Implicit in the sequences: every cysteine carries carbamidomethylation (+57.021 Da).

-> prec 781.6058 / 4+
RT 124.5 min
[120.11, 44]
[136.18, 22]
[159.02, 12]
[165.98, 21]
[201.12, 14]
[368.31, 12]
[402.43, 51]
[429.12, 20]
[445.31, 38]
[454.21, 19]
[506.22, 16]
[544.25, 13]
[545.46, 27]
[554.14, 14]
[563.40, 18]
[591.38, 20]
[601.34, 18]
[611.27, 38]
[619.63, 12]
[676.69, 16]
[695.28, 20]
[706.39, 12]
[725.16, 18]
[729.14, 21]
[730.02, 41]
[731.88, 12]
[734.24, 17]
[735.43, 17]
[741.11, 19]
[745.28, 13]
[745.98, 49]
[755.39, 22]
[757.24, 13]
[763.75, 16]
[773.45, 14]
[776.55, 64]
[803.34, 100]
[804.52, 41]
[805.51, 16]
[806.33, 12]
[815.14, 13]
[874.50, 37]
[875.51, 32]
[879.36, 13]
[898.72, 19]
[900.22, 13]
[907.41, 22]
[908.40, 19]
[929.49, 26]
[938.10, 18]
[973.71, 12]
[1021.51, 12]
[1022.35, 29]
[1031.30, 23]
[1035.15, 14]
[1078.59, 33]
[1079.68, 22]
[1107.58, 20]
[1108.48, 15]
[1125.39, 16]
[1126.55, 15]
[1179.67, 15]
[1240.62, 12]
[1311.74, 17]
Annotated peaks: {"591.38": "y5+", "706.39": "y6+", "803.34": "y7+", "402.43": "y7++", "874.50": "y8+", "1021.51": "y9+", "1078.59": "y10+", "1179.67": "y11+", "735.43": "b6+", "368.31": "b6++", "907.41": "b8+", "454.21": "b8++", "563.40": "b10++", "1107.58": "b10-H2O+", "1125.39": "b10+ or b20++", "120.11": "imm(F)", "136.18": "imm(Y)", "804.52": "y7+ M+1", "1079.68": "y10+ M+1"}
Ranking: {"YRGDQDATMSILDISMM[Oxidation]TGFAPDTDDLK": "50%", "YRGDQDATMSILDISM[Oxidation]MTGFAPDTDDLK": "50%"}
The site of the modification is ambiguous.
Source protein: Complement C3 (C3, P01024) | Location: 1392-1419 | Taxon: Homo sapiens | Precursor neutral mass: 3122.394 Da

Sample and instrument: The sample was obtained from Homo sapiens. The sample: material: neuron-derived exosomes from blood plasma; clinical group: Parkinson disease; extract: L1CAM immunocapture, S-trap tryptic digest. Digest: trypsin. The mass spectrometer used was Orbitrap Fusion, with HCD as the fragmentation method. MS2 resolution: low (0.5 m/z tolerance).